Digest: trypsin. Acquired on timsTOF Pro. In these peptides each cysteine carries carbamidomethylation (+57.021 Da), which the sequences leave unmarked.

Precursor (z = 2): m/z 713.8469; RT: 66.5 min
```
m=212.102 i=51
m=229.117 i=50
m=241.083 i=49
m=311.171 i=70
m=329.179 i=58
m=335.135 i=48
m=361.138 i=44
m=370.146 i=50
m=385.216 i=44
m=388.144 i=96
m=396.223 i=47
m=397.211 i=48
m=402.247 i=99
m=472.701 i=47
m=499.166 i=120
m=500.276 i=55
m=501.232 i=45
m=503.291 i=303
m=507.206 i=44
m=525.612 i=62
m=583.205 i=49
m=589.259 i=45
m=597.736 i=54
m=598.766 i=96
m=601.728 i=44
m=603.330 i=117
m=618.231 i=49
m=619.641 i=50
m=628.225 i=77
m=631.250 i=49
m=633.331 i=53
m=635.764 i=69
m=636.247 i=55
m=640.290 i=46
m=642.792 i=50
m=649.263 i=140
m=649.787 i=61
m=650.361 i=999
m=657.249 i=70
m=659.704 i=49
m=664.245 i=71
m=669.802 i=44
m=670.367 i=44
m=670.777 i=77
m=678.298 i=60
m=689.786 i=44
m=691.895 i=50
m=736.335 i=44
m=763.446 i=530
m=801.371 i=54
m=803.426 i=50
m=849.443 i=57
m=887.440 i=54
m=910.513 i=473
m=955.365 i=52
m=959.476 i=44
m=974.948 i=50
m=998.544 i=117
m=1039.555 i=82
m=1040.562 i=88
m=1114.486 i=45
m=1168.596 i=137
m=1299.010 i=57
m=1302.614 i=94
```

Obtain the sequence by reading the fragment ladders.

The precursor has m/z 713.8469 and charge 2+, which gives a neutral mass of 1425.679 Da.

y series, C-terminal end first, starting from the mass of water plus a proton (19.018):
y? 402.247: +383.229 = a stretch of undetermined residues
y? 503.291: +101.044 = T
y? 650.361: +147.070 = F
y? 763.446: +113.085 = L/I
y? 910.513: +147.067 = F
y? 1039.555: +129.042 = E
y? 1168.596: +129.041 = E
What is left from the last y ion to MH+: 258.09 = a mass that would fit E + E

These singly charged ions give only part of the sequence: <258.09>EEFLFT<383.229>. Mass does not tell L from I, so L stands for either.

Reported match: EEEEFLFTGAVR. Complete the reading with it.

Gap 258.09 -> EE (258.085)
Gap 383.229 -> GAVR (383.228)
The whole peptide comes to 1425.678 Da, against 1425.679 measured.

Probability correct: 0.99
Annotation: 241.083 is b(2)-H2O | 329.179 is int TGAV | 385.216 is y(4)-NH3 | 402.247 is y(4) | 499.166 is b(4)-H2O | 503.291 is y(5) | 633.331 is y(6)-NH3 | 636.247 is a(5) | 650.361 is y(6) | 664.245 is b(5) | 763.446 is y(7) | 910.513 is y(8) | 1039.555 is y(9) | 1040.562 is y(9) isotope | 1168.596 is y(10)